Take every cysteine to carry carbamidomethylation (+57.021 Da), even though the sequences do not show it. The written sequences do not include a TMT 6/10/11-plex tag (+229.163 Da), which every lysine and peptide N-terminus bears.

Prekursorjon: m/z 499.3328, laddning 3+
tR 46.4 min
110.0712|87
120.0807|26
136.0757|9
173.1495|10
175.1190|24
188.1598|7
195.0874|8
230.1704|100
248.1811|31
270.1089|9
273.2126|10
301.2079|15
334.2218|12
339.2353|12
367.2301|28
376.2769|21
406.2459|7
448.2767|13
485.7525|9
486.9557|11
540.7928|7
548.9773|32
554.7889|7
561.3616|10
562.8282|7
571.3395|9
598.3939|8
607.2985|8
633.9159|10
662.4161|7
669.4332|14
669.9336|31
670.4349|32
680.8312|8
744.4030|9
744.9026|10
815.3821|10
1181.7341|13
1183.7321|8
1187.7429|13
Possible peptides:
1) AFLTTKK 99%
Molecular formula: C62[13C]12H125N12[15N]3O16
Calculated monoisotopic mass: 1494.9742 Da
Cleavages seen: 4 of 6
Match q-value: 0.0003
Species: Homo sapiens
Precursor neutral mass: 1494.977 Da
Stretches of unproven order: T4-K6
Peak labels: {"120.0807": "Imm-F", "230.1704": "whole tag", "273.2126": "a1", "301.2079": "b1", "376.2769": "y1", "448.2767": "b2", "561.3616": "b3", "598.3939": "y6(2+)"}

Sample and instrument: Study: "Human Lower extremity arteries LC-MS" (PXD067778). Organism: Homo sapiens. Conditions of this sample: material: lower extremity artery. Proteins were subjected to digestion with trypsin. Mass spectrometer TripleTOF 5600, fragmentation HCD.